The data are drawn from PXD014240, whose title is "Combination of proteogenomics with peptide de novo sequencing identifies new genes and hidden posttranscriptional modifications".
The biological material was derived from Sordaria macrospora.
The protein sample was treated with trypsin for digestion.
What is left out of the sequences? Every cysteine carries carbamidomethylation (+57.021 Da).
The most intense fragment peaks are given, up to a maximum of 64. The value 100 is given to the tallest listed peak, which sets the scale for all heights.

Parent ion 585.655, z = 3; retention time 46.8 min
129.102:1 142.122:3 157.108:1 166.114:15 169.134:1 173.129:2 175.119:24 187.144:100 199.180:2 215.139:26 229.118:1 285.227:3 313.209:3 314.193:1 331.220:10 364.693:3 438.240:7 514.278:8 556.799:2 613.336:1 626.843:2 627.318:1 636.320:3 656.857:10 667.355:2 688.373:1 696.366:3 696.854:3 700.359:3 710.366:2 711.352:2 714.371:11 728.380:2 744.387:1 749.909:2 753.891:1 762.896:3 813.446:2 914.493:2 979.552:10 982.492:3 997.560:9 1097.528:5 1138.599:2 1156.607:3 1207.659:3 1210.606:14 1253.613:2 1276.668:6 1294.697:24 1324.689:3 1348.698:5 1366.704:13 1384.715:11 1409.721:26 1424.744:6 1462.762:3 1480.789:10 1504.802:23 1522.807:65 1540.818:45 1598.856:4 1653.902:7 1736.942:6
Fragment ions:
- a2, 187.144
- y13-18, 1522.807
- y13, 1540.818
- y12-18, 1409.721
- b2, 215.139
- y1, 175.119
- y11-18, 1294.697
- y2(2+), 166.114
- y12(2+), 714.371
- y11(2+), 656.857
- y2, 331.220
- y8-18, 979.552
- y8, 997.560
- y13(3+), 514.278
- y14, 1653.902
- b13, 1424.744
- y6(2+), 364.693
- y2-18, 313.209
- y10-18, 1207.659
- b8, 914.493
- y6, 728.380
- y6-18, 710.366
- y6-17, 711.352
- y9(2+), 556.799
- y10(2+), 613.336
- y1-18, 157.108
- int. LD, 229.118
- y2-17, 314.193
Peptide call: TILDSLDRIPNADRR
Probability correct: 0.99
Intensity explained: 72% | Backbone bonds with an ion: 11 of 14 | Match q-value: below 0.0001